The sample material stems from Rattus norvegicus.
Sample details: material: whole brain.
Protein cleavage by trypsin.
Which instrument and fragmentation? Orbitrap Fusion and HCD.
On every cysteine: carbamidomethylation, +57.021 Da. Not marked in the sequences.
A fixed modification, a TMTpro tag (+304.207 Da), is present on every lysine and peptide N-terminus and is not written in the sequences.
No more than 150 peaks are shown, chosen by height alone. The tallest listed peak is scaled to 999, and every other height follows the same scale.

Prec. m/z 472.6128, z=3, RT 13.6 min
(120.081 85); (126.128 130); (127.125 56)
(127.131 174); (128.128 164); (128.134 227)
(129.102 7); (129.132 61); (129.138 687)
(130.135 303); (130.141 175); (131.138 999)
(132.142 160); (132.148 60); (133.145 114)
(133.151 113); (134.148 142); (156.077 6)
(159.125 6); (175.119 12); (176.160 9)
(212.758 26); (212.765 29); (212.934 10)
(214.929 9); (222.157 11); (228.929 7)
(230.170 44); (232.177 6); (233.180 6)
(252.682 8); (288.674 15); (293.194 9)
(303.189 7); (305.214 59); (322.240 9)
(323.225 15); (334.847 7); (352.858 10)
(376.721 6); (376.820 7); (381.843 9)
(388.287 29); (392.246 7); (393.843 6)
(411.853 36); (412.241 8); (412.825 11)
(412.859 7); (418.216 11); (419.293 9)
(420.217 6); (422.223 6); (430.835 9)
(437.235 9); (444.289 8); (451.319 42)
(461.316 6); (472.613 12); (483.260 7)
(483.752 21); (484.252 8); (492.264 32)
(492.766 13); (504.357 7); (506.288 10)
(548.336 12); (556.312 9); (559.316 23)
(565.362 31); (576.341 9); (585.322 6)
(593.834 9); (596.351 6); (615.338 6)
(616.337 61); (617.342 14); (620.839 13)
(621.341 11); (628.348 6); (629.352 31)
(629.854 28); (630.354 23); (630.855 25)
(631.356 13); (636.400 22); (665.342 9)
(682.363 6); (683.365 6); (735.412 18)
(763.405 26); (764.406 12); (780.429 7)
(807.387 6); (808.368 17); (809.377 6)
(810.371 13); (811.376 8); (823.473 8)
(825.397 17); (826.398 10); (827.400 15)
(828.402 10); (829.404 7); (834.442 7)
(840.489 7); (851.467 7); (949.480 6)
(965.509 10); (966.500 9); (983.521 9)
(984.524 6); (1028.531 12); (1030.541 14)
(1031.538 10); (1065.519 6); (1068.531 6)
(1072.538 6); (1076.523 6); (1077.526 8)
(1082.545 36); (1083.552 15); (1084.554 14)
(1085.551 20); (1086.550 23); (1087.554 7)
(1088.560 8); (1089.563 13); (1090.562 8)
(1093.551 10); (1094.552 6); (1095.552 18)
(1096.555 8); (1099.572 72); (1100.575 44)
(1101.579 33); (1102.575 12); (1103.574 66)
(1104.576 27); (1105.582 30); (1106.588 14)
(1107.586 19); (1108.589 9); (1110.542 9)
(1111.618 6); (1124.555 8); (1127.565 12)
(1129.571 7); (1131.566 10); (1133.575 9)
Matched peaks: 451.319 (y1 +K), 565.362 (y2 +N), 636.400 (y3 +A), 840.489 (y5 +GF), 461.316 (b1 +R), 576.341 (b2 +D), 288.674 (b2++), 780.429 (b4 +GF), 851.467 (b5 +A), 965.509 (b6 +N), 483.260 (b6++), 548.336 (y2-NH3), 559.316 (b2-NH3), 616.337 (b3-NH3), 763.405 (b4-NH3), 834.442 (b5-NH3), 823.473 (a5), 472.613 (precursor+++), 120.081 (imm. F), 305.214 (tag ion), 126.128 (tag reporter), 127.125 (tag reporter), 127.131 (tag reporter), 128.128 (tag reporter), 128.134 (tag reporter), 129.132 (tag reporter), 129.138 (tag reporter), 130.135 (tag reporter), 130.141 (tag reporter), 131.138 (tag reporter), 132.142 (tag reporter), 132.148 (tag reporter), 133.145 (tag reporter), 133.151 (tag reporter), 134.148 (tag reporter), 617.342 (b3-NH3 iso1), 764.406 (b4-NH3 iso1)
Top candidate: RDGFANK, 0.98
Modifications: only the fixed ones
Molecular formula: C50[13C]14H104N14[15N]4O17
Precursor error: -0.9 ppm
Organism: Rattus norvegicus
Order not fixed by the main ion series: G3-F4